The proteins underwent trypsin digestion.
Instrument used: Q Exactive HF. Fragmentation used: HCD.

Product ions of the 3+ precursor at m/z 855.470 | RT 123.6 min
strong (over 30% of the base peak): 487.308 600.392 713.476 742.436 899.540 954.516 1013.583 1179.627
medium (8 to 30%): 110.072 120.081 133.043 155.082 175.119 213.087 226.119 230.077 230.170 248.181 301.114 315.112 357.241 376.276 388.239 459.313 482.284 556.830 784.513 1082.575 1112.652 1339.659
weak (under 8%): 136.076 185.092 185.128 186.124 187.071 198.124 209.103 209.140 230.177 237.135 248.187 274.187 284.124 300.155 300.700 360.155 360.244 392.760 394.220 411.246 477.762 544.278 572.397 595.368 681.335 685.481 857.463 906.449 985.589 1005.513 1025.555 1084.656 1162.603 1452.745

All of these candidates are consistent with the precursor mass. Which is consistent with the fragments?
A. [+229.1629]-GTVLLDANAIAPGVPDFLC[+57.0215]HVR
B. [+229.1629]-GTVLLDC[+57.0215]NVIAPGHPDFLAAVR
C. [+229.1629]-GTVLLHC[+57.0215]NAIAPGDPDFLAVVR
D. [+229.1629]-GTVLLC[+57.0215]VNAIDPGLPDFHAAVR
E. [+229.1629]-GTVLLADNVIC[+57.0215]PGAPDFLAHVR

Answer: E
Matched ions (b and y): 9 for A, 9 for B, 6 for C, 9 for D and 22 for E.

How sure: 99%
Fragment ions:
175.119 y1
274.187 y2
411.246 y3
482.284 y4
595.368 y5
742.436 y6
857.463 y7
954.516 y8
477.762 y8^2
1025.555 y9
1082.575 y10
1179.627 y11
1339.659 y12
1452.745 y13
388.239 b2
487.308 b3
600.392 b4
713.476 b5
784.513 b6
899.540 b7
1013.583 b8
1112.652 b9
394.220 y3-17
1162.603 y11-17
360.244 a2
459.313 a3
572.397 a4
685.481 a5
985.589 a8
1084.656 a9
155.082 internal-PG
185.092 internal-PD-28
185.128 internal-LA
187.071 internal-AD
209.103 internal-AH
209.140 internal-HV-28
213.087 internal-PD
226.119 internal-PGA
230.077 internal-DN
237.135 internal-HV
284.124 internal-APD
300.155 internal-LAD
301.114 internal-ADN
315.112 internal-C[+57.0215]PG
360.155 internal-PDF
544.278 internal-PDFLA
681.335 internal-PDFLAH
110.072 immonium H
120.081 immonium F
133.043 immonium C(cam)
230.170 intact tag